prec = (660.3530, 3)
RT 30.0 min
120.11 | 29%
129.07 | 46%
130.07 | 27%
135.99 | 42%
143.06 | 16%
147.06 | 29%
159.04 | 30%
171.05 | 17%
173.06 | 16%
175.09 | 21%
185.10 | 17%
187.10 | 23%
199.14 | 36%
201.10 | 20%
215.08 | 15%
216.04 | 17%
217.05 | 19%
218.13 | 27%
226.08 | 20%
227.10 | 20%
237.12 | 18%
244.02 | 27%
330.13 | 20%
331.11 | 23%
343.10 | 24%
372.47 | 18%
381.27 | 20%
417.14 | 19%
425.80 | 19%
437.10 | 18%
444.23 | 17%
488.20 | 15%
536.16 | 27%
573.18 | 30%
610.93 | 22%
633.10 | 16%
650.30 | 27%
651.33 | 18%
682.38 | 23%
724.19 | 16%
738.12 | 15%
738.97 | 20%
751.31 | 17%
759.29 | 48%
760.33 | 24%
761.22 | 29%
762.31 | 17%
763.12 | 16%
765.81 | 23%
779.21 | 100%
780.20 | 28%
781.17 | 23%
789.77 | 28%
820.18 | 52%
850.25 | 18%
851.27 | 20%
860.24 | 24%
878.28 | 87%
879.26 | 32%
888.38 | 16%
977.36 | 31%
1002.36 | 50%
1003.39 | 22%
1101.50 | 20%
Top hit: EVAHVNEVVNEVSELIAK
Conf.: 99%
PTMs: none
Molecular formula: C86H143N23O30
Mass error: +0.0 ppm
Share of listed intensity explained: 44%
Cleavages seen: 13 of 17
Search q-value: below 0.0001
Observed mass: 1978.037 Da
Order not fixed by the main ion series: E1-H4, V12-S13
Fragment matches: 147.06 -> y1, 218.13 -> y2, 331.11 -> y3, 444.23 -> y4, 573.18 -> y5, 759.29 -> y7, 888.38 -> y8, 1002.36 -> y9, 1101.50 -> y10, 437.10 -> b4, 536.16 -> b5, 650.30 -> b6, 779.21 -> b7, 878.28 -> b8, 977.36 -> b9, 610.93 -> b11++, 761.22 -> b7-H2O, 760.33 -> y7 iso1, 762.31 -> b7-H2O iso1, 780.20 -> b7 iso1, 879.26 -> b8 iso1, 1003.39 -> y9 iso1

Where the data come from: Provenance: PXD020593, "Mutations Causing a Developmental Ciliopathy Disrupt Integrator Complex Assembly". Species listed for the study: Drosophila melanogaster and Homo sapiens. Sample details: strain: S2. The protease used was trypsin. The measurements were made on Orbitrap Fusion. The fragment scans are low resolution (about ±0.5 m/z).